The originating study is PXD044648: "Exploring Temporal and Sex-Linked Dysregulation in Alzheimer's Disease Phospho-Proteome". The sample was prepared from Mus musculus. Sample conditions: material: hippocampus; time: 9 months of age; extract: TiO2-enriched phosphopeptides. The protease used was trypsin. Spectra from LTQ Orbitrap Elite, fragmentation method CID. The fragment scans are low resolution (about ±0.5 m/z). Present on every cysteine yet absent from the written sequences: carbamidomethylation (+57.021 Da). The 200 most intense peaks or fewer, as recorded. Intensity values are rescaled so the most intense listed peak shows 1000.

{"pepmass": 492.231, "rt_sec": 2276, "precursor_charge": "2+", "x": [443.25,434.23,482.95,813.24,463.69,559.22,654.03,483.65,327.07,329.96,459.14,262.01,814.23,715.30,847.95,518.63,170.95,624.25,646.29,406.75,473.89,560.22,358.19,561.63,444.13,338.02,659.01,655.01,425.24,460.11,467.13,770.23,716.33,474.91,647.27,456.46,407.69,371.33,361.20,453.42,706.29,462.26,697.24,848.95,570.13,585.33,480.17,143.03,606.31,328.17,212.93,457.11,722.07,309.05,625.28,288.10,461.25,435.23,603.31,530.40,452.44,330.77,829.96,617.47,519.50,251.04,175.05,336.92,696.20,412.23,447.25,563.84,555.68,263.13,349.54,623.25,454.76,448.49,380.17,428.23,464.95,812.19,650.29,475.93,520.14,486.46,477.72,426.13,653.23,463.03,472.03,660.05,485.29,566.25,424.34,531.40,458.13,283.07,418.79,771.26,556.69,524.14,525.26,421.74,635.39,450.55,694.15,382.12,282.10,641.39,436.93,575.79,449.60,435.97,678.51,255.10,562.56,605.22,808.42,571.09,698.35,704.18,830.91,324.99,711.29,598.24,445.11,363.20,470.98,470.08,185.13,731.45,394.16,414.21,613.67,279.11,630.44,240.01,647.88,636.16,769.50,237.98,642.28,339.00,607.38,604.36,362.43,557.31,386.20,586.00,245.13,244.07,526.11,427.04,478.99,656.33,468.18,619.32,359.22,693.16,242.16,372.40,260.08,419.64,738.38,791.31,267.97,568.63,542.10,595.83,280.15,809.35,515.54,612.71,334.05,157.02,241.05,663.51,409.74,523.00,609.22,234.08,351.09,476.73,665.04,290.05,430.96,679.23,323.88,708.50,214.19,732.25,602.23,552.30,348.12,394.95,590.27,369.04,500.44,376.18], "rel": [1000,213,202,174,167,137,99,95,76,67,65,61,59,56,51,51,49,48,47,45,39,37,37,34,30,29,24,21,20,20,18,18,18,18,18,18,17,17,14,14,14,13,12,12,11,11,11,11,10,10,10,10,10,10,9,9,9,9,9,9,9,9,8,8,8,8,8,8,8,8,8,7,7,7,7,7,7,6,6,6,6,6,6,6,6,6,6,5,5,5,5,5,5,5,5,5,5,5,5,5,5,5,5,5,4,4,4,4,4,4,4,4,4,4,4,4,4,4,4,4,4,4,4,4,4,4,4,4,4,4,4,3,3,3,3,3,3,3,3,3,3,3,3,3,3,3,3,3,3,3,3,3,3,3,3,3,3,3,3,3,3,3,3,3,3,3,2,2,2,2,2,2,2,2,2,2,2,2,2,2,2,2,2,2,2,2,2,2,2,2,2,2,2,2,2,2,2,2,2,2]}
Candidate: AVS[+79.9663]SPTVSR
P(correct): 95%
Calculated mass: 982.4485 Da | Matched intensity: 50% | Bond coverage: 4 of 8 | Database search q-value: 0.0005 | Taxon: Mus musculus | Precursor neutral mass: 982.447 Da | Residues the ladder does not order: A1-V2, P5-V7, S8-R9
Fragment assignments:
p-H3PO4^2+: 443.25
p-H2O^2+: 482.95
y7: 813.24
y5: 559.22
b4-H3PO4: 327.07
y2: 262.01
y7-H3PO4: 715.30
b2: 170.95
b7-H3PO4: 624.25
y6: 646.29
y5 iso1: 560.22
y7-H3PO4^2+: 358.19
b3: 338.02
y7-H3PO4 iso1: 716.33
y6 iso1: 647.27
b7-H3PO4 iso1: 625.28